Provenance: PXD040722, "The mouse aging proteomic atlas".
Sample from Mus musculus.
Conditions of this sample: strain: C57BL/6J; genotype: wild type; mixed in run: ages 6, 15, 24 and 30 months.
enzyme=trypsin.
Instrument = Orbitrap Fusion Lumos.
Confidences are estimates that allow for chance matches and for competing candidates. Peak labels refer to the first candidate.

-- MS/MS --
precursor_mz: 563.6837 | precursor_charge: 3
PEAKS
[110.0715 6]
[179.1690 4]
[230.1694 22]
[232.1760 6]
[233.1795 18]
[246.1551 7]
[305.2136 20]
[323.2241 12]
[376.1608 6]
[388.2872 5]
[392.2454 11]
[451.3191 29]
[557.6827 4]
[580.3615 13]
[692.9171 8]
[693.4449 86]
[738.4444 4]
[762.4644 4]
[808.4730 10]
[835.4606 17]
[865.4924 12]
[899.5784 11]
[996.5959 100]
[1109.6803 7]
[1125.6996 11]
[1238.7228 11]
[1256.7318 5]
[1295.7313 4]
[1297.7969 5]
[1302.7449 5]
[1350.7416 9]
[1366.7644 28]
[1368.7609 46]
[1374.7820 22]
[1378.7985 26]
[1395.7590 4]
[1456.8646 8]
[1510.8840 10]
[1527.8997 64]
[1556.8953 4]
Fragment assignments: 451.3191 (y1); 580.3615 (y2); 693.4449 (y3); 808.4730 (y4); 865.4924 (y5); 1297.7969 (y6); 392.2454 (b1); 996.5959 (b4); 1109.6803 (b5); 1238.7228 (b6); 557.6827 (prec-H2O+++); 305.2136 (whole tag)
Top candidate: [TMTpro]-SK[TMTpro]GN[Deamidated]LEK[TMTpro] [secure, 99%]
Precursor mass error: +0.1 ppm; Bond coverage: 6 of 6; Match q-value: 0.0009; Observed mass: 1688.029 Da; Order not shown by the fragments: none